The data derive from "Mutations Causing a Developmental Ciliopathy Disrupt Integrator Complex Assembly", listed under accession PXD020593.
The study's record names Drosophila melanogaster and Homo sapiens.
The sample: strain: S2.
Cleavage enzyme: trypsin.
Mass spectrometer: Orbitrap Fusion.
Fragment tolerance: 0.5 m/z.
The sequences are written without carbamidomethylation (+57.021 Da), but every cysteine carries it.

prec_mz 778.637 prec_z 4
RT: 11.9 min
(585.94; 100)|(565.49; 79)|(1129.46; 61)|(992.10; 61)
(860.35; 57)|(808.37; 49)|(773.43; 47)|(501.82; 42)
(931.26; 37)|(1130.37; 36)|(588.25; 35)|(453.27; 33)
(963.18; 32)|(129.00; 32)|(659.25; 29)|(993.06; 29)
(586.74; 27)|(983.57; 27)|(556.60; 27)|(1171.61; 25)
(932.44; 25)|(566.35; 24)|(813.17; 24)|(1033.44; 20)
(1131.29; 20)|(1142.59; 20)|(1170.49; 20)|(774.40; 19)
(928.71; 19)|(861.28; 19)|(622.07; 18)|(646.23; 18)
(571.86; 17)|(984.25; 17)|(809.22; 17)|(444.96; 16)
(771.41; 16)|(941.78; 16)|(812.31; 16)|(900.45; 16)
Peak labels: 453.27 b8(2+); 501.82 b9(2+); 585.94 b11(2+); 588.25 y5; 659.25 y6; 773.43 y17(2+) or y7; 808.37 b7; 809.22 b7 13C; 812.31 b16(2+); 860.35 y8; 861.28 y8 13C; 931.26 y9; 932.44 y9 13C; 941.78 b20(2+); 992.10 b21(2+); 1129.46 y11; 1130.37 y11 13C; 1142.59 a11; 1170.49 b11 or b25(2+)
Likeliest peptide: NKPRPSQPPPAPPSN[Deamidated]GSGGGTPTASNANTPTR, fairly high
Mods: deamidation on N15; Theoretical neutral mass: 3110.5130 Da; Share of listed intensity explained: 58%; Backbone bonds with an ion: 11 of 31; Neutral mass: 3110.519 Da